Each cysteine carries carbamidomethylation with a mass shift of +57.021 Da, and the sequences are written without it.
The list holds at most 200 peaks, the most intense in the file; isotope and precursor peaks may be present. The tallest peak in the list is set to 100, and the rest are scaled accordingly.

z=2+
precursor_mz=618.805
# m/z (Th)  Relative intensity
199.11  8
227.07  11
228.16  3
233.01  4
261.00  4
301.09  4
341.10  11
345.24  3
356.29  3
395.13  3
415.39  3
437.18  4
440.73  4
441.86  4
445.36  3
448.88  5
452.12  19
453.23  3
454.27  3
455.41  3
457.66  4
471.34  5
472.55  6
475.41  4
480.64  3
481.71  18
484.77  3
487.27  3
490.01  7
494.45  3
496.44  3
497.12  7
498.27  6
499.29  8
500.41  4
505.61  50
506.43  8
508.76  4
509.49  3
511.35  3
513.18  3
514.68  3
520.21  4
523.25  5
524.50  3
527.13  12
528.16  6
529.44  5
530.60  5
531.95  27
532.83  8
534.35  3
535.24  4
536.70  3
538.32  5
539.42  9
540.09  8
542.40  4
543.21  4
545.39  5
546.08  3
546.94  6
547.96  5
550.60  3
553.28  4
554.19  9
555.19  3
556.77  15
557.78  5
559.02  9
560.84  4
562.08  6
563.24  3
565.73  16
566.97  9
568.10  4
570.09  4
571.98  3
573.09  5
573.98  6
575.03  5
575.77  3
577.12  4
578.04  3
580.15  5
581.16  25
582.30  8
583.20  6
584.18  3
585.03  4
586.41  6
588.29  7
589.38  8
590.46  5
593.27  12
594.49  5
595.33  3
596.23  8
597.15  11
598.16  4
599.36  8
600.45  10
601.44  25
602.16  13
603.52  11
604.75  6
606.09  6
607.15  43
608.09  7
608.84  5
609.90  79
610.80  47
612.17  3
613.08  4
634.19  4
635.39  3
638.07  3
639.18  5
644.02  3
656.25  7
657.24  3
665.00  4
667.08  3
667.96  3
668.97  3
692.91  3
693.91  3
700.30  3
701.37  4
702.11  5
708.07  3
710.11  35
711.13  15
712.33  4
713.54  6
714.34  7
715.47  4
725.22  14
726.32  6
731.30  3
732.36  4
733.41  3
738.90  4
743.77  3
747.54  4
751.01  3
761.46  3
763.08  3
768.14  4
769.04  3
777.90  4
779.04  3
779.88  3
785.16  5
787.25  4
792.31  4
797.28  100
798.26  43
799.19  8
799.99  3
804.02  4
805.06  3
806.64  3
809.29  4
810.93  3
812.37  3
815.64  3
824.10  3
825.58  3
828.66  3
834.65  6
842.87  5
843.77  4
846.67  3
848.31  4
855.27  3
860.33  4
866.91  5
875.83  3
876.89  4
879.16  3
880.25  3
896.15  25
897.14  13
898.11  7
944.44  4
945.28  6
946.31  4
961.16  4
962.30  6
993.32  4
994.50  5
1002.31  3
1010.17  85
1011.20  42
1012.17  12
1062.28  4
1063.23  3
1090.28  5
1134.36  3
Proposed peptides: {"LINWEEGGYR": 0.99}
Modifications: none | Calculated monoisotopic mass: 1235.5935 Da | Residues the ladder does not order: G8-R10
Peak annotations: y8 = 1010.17, parent-H2O^2+ = 609.90, y8^2+ = 505.61, y8 isotope = 1011.20, y6 = 710.11, y5 = 581.16, y7 = 896.15, y4 = 452.12, y6 isotope = 711.13, y7 isotope = 897.14, b4 = 527.13, b2 = 227.07, b3 = 341.10, a2 = 199.11, y5 isotope = 582.30, b5 = 656.25, b5-NH3 = 639.18, y4 isotope = 453.23, y3 = 395.13, b5 isotope = 657.24

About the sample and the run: The sample derives from Ceratopteris richardii. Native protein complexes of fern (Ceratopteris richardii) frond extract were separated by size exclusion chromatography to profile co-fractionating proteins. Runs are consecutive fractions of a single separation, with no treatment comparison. Experimental condition: run type: fraction series; material: frond extract; extract: native extract, size exclusion chromatography. Proteins were digested with trypsin. Mass spectrometer used: Orbitrap Fusion. Expect fragment mass errors of up to 0.5 m/z.